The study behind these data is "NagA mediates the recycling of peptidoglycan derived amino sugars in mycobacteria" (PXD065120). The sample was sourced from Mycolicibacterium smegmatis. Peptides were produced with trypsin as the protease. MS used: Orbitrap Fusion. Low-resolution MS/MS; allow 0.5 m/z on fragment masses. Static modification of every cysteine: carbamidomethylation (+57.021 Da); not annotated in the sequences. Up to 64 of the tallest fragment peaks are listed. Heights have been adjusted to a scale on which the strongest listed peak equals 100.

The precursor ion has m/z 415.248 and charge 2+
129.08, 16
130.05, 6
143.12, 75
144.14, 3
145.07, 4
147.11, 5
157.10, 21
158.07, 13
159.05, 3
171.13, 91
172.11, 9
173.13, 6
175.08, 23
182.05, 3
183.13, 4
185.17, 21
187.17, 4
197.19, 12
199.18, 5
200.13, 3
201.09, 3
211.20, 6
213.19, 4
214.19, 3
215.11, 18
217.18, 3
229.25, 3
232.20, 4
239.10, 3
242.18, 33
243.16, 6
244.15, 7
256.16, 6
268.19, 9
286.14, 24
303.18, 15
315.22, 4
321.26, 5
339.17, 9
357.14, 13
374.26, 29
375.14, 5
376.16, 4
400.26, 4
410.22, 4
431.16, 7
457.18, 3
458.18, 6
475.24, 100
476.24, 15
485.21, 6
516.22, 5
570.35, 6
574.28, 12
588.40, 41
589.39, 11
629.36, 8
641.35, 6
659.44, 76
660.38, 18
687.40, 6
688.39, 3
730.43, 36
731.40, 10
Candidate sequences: {"VAALTAAGR": 0.99}
Modifications: none; Formula: C35H64N12O11; Calculated monoisotopic mass: 828.4818 Da; Cleavages seen: 8 of 8; Protein: Bifunctional protein FolD (folD, A0QSY5); Position in protein: 23-31; Organism: Mycolicibacterium smegmatis; Order not fixed by the main ion series: none
Matched peaks: a2 at 143.12; y1-H2O at 157.10; b2 at 171.13; y1 at 175.08; y2-NH3 at 215.11; y2 at 232.20; b3 at 242.18; y3-NH3 at 286.14; y3 at 303.18; y4 at 374.26; y4 iso1 at 375.14; y5-H2O at 457.18; y5 at 475.24; y5 iso1 at 476.24; y6 at 588.40; y6 iso1 at 589.39; y7-H2O at 641.35; y7 at 659.44; y7 iso1 at 660.38; y8 at 730.43; y8 iso1 at 731.40